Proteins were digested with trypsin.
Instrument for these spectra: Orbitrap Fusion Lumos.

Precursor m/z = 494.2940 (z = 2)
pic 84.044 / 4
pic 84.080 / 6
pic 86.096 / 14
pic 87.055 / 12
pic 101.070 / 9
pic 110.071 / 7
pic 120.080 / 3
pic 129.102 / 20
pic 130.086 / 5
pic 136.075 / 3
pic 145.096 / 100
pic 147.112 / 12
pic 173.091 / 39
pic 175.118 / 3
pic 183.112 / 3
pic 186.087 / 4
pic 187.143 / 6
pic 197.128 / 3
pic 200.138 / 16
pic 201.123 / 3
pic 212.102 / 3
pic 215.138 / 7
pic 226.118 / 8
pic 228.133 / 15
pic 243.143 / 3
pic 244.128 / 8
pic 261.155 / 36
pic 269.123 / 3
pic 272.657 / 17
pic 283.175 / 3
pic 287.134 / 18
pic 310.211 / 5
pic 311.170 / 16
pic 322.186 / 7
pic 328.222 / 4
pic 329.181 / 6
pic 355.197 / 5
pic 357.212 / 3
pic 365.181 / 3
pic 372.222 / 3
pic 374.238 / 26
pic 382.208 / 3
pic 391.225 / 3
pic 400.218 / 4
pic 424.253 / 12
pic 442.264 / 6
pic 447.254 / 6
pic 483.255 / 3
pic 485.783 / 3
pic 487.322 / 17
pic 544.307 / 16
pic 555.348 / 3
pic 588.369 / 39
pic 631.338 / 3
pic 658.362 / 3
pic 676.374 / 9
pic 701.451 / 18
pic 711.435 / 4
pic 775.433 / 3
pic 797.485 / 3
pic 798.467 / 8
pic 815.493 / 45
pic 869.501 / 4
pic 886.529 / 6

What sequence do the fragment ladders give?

Precursor m/z 494.2940, charge 2+, neutral mass 986.573 Da.

y series, C-terminal residue first, counted from water plus a proton (19.018):
y1 147.112: +128.094 = K
y2 261.155: +114.043 = N
y3 374.238: +113.083 = L/I
y4 487.322: +113.084 = L/I
y5 588.369: +101.047 = T
y6 701.451: +113.082 = L/I
y7 815.493: +114.042 = N
y8 886.529: +71.036 = A
Between the last y ion and the whole peptide (MH+): 101.05 = T

The b ladder begins at 1.007 (a proton) and is read from the N-terminus:
b2 173.091: +172.084 = a gap that fits A + T (order open)
b3 287.134: +114.043 = N
b4 400.218: +113.084 = L/I

The peptide assignment is TANLTIINK, for which the calculated mass is 986.576 Da. These steps cannot tell L from I.

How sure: very high
Peak annotations: 145.096 a2 | 815.493 y7 | 173.091 b2 | 588.369 y5 | 261.155 y2 | 374.238 y3 | 129.102 y1-H2O | 287.134 b3 | 701.451 y6 | 487.322 y4 | 311.170 internal NLT-H2O | 200.138 internal NL-CO | 228.133 internal NL | 86.096 imm. L/I | 87.055 imm. N | 147.112 y1 | 798.467 y7-NH3 | 244.128 y2-NH3 | 215.138 internal LT | 84.080 imm. K-NH3 | 187.143 internal LT-CO | 442.264 internal NLTI | 329.181 internal NLT | 886.529 y8 | 310.211 internal LTI-H2O | 130.086 y1-NH3 | 186.087 internal AN | 328.222 internal LTI | 400.218 b4 | 869.501 y8-NH3 | 485.783 parent-NH3^2 | 372.222 a4 | 483.255 b5-H2O | 243.143 y2-H2O | 382.208 b4-H2O | 197.128 internal LT-H2O | 357.212 y3-NH3 | 269.123 b3-H2O | 797.485 y7-H2O